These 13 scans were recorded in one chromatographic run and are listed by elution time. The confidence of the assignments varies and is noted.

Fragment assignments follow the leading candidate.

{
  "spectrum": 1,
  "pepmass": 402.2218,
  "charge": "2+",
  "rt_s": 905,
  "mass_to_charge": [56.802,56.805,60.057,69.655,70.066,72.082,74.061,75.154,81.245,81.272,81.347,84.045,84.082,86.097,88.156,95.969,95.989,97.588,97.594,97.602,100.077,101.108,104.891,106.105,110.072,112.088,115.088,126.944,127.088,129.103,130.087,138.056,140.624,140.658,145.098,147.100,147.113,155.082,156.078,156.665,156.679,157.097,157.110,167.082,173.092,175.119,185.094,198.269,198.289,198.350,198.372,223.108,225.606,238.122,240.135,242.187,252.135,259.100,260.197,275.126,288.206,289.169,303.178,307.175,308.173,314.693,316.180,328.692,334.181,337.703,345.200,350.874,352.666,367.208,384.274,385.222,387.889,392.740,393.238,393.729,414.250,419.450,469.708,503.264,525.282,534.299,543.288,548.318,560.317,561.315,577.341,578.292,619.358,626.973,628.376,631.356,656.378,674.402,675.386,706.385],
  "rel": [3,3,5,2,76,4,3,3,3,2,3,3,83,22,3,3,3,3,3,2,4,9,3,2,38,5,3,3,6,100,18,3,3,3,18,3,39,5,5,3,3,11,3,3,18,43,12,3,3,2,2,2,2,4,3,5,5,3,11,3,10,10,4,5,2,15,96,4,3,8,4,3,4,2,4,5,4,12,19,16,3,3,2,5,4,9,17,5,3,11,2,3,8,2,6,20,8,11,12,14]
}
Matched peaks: 147.113: y1, 548.318: y5, 619.358: y6, 706.385: y7, 185.094: b2, 129.103: y1-H2O, 130.087: y1-NH3, 167.082: b2-H2O, 238.122: b3-H2O, 157.097: a2, 70.066: Imm-P, 84.082: Imm-K-NH3, 101.108: Imm-K, 112.088: Imm-R-NH3
ID: PSASASRK (highly likely, 95%)

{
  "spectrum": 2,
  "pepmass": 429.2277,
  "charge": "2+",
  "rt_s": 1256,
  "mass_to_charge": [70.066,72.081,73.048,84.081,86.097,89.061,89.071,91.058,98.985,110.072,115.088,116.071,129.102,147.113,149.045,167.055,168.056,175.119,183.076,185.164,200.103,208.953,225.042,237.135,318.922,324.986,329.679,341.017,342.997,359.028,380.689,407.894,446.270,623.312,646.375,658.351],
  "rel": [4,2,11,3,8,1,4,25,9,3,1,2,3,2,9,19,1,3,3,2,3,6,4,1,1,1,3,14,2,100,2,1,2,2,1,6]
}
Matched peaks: 175.119: y1, 446.270: y4, 658.351: y6, 329.679: y6²⁺, 200.103: b2, 183.076: b2-NH3, 70.066: Imm-P, 86.097: Imm-L/I
ID: AQPDAISR (highly likely, 90%)

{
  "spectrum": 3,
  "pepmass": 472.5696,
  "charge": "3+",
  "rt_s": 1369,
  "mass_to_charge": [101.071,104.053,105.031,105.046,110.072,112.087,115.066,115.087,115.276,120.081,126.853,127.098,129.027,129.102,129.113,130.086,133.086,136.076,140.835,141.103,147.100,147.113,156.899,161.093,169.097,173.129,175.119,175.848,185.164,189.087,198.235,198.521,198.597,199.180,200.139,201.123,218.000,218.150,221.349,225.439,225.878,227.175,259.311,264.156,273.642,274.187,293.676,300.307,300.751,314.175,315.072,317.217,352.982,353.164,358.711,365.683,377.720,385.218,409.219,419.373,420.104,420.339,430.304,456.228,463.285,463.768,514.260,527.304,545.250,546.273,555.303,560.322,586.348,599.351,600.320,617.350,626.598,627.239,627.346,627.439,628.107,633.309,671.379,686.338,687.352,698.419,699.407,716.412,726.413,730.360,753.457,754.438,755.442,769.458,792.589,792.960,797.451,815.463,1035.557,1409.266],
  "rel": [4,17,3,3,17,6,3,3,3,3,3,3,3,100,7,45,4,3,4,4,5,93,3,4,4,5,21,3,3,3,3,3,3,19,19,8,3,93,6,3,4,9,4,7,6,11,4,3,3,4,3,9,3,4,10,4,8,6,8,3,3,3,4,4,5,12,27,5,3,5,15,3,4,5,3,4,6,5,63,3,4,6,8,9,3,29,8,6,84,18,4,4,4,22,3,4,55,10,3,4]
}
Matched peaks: 175.119: y1, 409.219: y3, 546.273: y4, 273.642: y4²⁺, 633.309: y5, 730.360: y6, 365.683: y6²⁺, 456.228: b4, 555.303: b5, 686.338: b6, 101.071: a1, 527.304: a5, 104.053: Imm-M, 110.072: Imm-H, 112.087: Imm-R-NH3, 120.081: Imm-F, 129.113: Imm-R
ID: QRNGVMPSHFSR (highly likely, 90%)
Probably co-isolated: RVEELVAK (2+), giving 147.113: y1, 218.150: y2, 317.217: y3, 385.218: b3, 430.304: y4, 514.260: b4, 627.346: b5, 726.413: b6, 797.451: b7

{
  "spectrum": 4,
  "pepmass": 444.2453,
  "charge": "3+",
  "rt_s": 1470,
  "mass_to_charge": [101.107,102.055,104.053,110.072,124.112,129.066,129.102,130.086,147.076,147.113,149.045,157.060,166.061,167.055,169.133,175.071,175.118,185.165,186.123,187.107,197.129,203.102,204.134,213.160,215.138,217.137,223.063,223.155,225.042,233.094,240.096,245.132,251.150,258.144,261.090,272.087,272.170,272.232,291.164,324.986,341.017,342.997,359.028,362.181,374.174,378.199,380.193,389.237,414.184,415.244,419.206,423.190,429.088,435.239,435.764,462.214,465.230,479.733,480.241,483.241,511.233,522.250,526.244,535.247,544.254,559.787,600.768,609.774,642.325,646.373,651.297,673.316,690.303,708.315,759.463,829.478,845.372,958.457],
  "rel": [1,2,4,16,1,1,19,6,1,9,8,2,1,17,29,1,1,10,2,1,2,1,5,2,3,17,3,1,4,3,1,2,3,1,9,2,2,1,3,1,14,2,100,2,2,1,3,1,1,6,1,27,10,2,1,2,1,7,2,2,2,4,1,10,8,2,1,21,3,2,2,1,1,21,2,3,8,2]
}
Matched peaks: 147.113: y1, 829.478: y7, 415.244: y7²⁺, 559.787: y10²⁺, 213.160: b2, 129.102: y1-H2O, 130.086: y1-NH3, 185.165: a2, 101.107: Imm-K, 102.055: Imm-E
ID: LVSSDPEINTKK (highly likely, 90%)
Probably co-isolated: LMELHGEGSSSGK (3+), giving 204.134: y2, 245.132: b2, 291.164: y3, 374.174: b3, 378.199: y4, 465.230: y5, 522.250: y6, 651.297: y7, 708.315: y8, 845.372: y9, 958.457: y10

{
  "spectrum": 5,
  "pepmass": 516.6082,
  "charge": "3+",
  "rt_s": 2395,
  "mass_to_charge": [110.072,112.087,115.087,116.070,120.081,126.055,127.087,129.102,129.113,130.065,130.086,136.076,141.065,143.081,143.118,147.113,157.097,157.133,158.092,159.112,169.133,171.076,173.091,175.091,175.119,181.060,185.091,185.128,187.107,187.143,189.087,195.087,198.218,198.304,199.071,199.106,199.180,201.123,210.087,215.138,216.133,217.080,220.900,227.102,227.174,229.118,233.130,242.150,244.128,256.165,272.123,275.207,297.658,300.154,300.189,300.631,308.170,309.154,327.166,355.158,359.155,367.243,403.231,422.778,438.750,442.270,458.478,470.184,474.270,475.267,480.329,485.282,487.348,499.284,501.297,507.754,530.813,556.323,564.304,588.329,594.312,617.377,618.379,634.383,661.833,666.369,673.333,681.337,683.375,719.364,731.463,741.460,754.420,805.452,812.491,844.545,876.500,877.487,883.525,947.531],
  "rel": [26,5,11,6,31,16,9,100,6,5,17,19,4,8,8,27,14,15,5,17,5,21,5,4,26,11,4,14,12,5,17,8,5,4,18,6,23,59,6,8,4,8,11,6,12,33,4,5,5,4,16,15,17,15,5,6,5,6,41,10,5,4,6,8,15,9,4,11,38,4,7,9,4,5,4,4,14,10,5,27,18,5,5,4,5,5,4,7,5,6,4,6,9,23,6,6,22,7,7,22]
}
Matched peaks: 147.113: y1, 275.207: y2, 805.452: y7, 403.231: y7²⁺, 876.500: y8, 438.750: y8²⁺, 947.531: y9, 474.270: y9²⁺, 530.813: y10²⁺, 588.329: y11²⁺, 666.369: y13²⁺, 217.080: b2, 129.102: y1-H2O, 130.086: y1-NH3, 617.377: y5-NH3, 741.460: y7-CH4SO, 812.491: y8-CH4SO, 442.270: y9-CH4SO²⁺, 556.323: y11-CH4SO²⁺, 199.071: b2-H2O, 355.158: b4-H2O, 470.184: b5-H2O, 189.087: a2, 244.128: internal SGV, 256.165: internal IAA, 272.123: internal GVD, 300.154: internal DIA, 359.155: internal SGVD
ID: ESGVDIAAGNM(ox)LVKK (almost certain, 99%)

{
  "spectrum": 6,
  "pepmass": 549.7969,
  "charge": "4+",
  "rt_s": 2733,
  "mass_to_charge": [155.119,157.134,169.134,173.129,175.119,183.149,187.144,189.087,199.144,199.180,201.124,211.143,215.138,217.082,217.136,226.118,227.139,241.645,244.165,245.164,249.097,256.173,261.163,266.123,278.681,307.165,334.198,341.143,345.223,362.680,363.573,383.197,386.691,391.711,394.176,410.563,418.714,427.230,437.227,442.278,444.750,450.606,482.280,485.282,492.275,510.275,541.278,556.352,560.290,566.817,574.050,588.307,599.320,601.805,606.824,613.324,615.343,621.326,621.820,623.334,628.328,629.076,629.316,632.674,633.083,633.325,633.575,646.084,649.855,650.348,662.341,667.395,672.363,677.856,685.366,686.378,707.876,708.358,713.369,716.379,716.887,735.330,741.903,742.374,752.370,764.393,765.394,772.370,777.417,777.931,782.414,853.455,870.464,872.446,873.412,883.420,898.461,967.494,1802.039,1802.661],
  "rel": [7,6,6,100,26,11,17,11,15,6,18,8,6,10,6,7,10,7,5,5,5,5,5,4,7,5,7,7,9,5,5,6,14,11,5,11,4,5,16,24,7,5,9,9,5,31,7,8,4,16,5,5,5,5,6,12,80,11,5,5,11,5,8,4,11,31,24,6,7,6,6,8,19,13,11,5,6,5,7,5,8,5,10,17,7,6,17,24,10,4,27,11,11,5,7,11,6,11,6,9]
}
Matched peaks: 175.119: y1, 444.750: y8²⁺, 510.275: y9²⁺, 566.817: y10²⁺, 615.343: y11²⁺, 410.563: y11³⁺, 672.363: y12²⁺, 707.876: y13²⁺, 765.394: y14²⁺, 256.173: b2, 442.278: b4, 667.395: b6, 334.198: b6²⁺, 782.414: b7, 391.711: b7²⁺, 853.455: b8, 427.230: b8²⁺, 967.494: b9, 606.824: y11-NH3²⁺, 261.163: b5-H2O²⁺, 383.197: b7-NH3²⁺, 418.714: b8-NH3²⁺, 341.143: internal PQD
ID: VRVSPQDANPLMANGTLTRR (almost certain, 99%)
Probably co-isolated: TVQQHQMVNQALKEEIKEMHGLR (5+), giving 201.124: b2, 345.223: y3, 482.280: y4, 613.324: y5, 870.464: y7

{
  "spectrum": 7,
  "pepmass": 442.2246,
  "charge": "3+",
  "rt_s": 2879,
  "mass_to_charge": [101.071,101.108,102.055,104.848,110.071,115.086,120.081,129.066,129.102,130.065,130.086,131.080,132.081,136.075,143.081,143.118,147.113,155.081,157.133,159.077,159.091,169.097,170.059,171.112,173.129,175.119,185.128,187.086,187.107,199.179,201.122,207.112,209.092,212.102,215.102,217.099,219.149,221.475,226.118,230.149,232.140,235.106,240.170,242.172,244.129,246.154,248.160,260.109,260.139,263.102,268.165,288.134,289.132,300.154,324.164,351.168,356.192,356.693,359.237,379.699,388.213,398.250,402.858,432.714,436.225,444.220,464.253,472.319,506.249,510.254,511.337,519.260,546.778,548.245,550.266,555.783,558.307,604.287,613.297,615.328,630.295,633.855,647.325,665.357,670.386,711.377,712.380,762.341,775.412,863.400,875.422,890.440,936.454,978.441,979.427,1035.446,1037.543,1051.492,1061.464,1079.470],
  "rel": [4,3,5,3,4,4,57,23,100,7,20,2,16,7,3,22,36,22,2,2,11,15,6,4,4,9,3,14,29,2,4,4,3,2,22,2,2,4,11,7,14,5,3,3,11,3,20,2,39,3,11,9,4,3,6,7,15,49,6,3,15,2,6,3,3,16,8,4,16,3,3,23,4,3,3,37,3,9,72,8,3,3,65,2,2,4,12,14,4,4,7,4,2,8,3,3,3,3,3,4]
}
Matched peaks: 147.113: y1, 248.160: y2, 351.168: y3, 464.253: y4, 432.714: y7²⁺, 506.249: y8²⁺, 555.783: y9²⁺, 613.297: y10²⁺, 215.102: b2, 129.102: y1-H2O, 130.086: y1-NH3, 230.149: y2-H2O, 546.778: y9-H2O²⁺, 604.287: y10-H2O²⁺, 187.107: a2, 548.245: internal FRED, 101.108: Imm-K, 102.055: Imm-E, 120.081: Imm-F
ID: VDVFREDLCTK (almost certain, 99%)

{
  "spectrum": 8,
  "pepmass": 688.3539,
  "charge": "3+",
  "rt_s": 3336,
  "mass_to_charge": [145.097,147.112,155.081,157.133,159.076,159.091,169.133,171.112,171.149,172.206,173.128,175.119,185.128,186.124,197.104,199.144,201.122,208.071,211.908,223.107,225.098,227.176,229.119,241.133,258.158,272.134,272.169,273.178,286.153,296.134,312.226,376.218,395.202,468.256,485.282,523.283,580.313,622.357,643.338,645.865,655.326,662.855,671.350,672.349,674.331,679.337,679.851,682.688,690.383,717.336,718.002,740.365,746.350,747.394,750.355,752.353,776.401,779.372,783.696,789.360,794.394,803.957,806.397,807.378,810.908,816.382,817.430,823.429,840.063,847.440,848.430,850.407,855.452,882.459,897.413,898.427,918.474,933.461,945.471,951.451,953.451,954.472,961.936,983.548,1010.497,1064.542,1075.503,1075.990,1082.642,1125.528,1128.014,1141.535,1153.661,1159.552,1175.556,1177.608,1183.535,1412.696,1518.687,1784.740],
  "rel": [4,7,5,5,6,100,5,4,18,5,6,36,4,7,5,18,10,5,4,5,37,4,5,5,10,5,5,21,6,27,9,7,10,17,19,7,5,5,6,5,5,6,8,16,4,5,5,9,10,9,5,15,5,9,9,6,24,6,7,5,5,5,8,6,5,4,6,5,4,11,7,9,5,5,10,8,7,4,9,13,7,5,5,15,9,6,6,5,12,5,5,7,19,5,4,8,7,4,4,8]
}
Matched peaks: 175.119: y1, 273.178: y4²⁺, 823.429: y6, 747.394: y14²⁺, 897.413: b9, 1010.497: b10, 1141.535: b11, 1518.687: b14, 816.382: b15²⁺, 643.338: y5-NH3, 806.397: y6-NH3, 807.378: b15-H2O²⁺, 223.107: a2
ID: SYYRGAAGALMVYDITRR (highly likely, 90%)

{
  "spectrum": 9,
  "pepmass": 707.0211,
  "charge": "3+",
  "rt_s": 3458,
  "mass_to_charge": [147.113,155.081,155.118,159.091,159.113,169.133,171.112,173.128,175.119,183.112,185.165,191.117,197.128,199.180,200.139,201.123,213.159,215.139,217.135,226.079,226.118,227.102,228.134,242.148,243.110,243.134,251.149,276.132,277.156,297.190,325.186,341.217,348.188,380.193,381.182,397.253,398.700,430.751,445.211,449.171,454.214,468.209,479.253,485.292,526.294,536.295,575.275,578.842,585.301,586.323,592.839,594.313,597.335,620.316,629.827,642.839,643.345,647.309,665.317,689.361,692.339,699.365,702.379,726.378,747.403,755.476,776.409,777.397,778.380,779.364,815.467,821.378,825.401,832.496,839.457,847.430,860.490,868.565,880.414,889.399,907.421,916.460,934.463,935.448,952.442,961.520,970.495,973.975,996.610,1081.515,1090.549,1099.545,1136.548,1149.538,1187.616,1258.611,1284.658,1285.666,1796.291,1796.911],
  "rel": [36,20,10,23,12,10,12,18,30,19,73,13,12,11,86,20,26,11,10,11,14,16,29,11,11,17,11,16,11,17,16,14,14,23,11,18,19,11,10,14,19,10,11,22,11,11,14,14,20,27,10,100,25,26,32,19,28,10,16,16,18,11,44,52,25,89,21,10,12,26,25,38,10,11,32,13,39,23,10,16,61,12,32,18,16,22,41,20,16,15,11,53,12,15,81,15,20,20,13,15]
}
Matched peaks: 147.113: y1, 397.253: y3, 526.294: y4, 597.335: y5, 726.378: y6, 839.457: y7, 970.495: y8, 1099.545: y9, 243.134: b2, 380.193: b3, 479.253: b4, 665.317: b6, 779.364: b7, 907.421: b8, 454.214: b8²⁺, 1149.538: b10, 575.275: b10²⁺, 1081.515: y9-H2O, 647.309: b6-H2O, 381.182: b7-H2O²⁺, 889.399: b8-H2O, 445.211: b8-H2O²⁺, 215.139: a2
ID: ELHVGENQIEMLEAEHLK (almost certain, 99%)

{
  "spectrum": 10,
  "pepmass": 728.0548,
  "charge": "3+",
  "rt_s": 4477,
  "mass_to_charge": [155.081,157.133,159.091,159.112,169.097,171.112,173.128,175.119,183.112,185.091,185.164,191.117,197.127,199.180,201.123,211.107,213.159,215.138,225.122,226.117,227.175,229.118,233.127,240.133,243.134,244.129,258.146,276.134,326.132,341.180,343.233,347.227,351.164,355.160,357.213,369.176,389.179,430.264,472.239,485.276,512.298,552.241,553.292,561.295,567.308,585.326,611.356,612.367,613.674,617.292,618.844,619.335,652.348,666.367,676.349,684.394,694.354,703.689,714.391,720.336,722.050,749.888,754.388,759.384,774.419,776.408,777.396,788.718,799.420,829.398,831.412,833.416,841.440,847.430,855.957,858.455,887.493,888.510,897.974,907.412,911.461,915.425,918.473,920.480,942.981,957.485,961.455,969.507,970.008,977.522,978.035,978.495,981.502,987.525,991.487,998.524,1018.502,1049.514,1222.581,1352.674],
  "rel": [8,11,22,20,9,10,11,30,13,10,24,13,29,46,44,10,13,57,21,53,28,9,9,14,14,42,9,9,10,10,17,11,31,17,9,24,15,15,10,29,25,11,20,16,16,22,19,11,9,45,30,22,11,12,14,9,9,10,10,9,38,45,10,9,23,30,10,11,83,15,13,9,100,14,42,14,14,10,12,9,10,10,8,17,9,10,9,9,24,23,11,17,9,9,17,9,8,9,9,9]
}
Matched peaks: 343.233: y3, 430.264: y4, 618.844: y11²⁺, 676.349: y12²⁺, 749.888: y13²⁺, 799.420: y14²⁺, 855.957: y15²⁺, 613.674: y16³⁺, 977.522: y17²⁺, 229.118: b2, 472.239: b4, 585.326: b5, 684.394: b6, 920.480: b16²⁺, 211.107: b2-H2O, 326.132: b3-H2O, 567.308: b5-H2O, 754.388: b13-NH3²⁺, 911.461: b16-H2O²⁺, 201.123: a2, 722.050: precursor-H2O³⁺, 276.134: internal AGF, 357.213: internal DKI
ID: EVDKIVFDAGFFRVESPVK (highly likely, 90%)

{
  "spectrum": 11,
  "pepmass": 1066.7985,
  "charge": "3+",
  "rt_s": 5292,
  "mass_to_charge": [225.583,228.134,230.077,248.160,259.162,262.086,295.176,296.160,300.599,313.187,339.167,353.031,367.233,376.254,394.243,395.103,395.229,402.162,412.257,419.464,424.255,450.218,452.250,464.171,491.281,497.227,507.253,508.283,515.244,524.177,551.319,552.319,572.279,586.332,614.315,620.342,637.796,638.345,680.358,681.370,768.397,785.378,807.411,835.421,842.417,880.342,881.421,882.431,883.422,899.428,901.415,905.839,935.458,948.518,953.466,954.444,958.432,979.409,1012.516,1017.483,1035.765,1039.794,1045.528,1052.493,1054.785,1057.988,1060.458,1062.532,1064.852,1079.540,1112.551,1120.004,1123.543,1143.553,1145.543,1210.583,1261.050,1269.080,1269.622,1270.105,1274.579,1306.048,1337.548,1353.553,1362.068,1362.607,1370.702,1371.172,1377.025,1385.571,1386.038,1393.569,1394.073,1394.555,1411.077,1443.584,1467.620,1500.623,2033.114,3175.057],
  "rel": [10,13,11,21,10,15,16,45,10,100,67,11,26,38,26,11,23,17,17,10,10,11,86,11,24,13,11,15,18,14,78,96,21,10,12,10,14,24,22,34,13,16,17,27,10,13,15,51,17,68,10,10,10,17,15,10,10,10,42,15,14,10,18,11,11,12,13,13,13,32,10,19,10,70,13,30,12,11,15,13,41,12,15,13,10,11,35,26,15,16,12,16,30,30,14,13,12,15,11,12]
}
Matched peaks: 248.160: y2, 376.254: y3, 491.281: y4, 638.345: y5, 785.378: y6, 899.428: y7, 450.218: y7²⁺, 1012.516: y8, 1143.553: y9, 572.279: y9²⁺, 296.160: b3, 395.229: b4, 620.342: y5-H2O, 881.421: y7-H2O, 948.518: y8-CH4SO, 1393.569: y23-H2O²⁺, 1394.073: y23-NH3²⁺, 1443.584: y24-NH3²⁺, 367.233: a4, 524.177: internal NM(ox)FD
ID: (pyro)-QALVNCNWSSFNDETCLM(ox)MINM(ox)FDKTK (more likely than not, 75%) / (pyro)-QALVNCNW(ox)SSFNDETCLMMINM(ox)FDKTK (less likely, 15%)
Same sequence; the site is what is uncertain.

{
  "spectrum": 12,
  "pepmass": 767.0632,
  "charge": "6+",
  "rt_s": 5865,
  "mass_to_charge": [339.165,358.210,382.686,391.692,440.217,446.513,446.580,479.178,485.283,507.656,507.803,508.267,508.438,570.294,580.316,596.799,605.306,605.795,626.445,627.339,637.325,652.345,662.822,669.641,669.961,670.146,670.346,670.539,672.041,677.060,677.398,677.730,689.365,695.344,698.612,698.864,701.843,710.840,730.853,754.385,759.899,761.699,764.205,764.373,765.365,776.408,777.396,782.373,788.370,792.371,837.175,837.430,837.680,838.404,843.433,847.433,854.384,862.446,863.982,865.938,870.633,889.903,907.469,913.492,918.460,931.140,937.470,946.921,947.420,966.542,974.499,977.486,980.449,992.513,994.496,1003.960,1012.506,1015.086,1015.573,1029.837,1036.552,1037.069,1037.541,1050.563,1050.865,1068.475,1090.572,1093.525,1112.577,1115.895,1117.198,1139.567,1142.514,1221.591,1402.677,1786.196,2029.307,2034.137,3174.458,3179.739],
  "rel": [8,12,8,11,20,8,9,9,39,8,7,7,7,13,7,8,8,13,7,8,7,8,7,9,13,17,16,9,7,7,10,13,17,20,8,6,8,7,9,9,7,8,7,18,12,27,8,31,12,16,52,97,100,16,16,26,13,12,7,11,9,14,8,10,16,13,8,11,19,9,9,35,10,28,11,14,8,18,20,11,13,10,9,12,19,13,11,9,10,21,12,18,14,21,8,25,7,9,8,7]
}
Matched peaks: 1402.677: y12, 701.843: y12²⁺, 843.433: y15²⁺, 672.041: y18³⁺, 1115.895: y29³⁺, 580.316: b5, 695.344: b6, 782.373: b7, 391.692: b7²⁺, 440.217: b8²⁺, 992.513: b9, 1139.567: b10, 570.294: b10²⁺, 1112.577: y20-H2O²⁺, 339.165: b6-H2O²⁺, 764.373: b7-H2O, 765.365: b7-NH3, 382.686: b7-H2O²⁺, 974.499: b9-H2O
ID: RPTPQDSPIFLPVDDTSFRWVESLKGILADEDSSRPVWLK (highly likely, 90%)

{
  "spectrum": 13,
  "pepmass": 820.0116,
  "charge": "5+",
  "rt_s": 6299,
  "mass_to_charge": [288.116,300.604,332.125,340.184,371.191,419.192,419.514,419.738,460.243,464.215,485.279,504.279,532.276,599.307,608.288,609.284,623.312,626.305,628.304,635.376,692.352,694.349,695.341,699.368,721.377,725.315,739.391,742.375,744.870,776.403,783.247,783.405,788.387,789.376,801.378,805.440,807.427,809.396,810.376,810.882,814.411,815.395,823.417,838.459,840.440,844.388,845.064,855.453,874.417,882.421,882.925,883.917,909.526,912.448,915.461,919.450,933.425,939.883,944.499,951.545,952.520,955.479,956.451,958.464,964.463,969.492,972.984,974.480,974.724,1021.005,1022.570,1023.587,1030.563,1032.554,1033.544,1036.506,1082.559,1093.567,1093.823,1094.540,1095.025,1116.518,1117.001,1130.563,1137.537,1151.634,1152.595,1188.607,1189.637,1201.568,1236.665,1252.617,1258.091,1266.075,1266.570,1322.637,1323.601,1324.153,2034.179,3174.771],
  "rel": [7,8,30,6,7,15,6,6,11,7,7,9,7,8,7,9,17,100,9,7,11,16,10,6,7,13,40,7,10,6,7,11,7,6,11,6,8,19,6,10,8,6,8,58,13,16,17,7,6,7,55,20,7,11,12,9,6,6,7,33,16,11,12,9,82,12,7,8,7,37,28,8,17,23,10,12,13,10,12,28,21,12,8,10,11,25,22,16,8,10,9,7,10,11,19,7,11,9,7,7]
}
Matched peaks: 626.305: y5, 739.391: y6, 838.459: y7, 419.738: y7²⁺, 951.545: y8, 1022.570: y9, 1151.634: y10, 332.125: b3, 725.315: b12²⁺, 609.284: y5-NH3, 371.191: internal IQE
ID: AMEVDERPTEQYSDIGGLDKQIQELVEAIVLPMNHK (about even, 60%) / other (about even, 40%)
Probably co-isolated: DGVFLYFEDNAGVIVNNKGEMK (3+), giving 419.192: b4, 464.215: y4, 532.276: b5, 695.341: b6, 1032.554: y9

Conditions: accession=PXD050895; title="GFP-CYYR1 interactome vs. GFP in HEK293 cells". The sample analysed here came from Homo sapiens. Recorded for this sample: strain: HEK293; material: cell lysate; extract: GFP-Trap affinity pull-down. Cleaved with trypsin. Fragmentation: HCD; instrument: Q Exactive HF-X.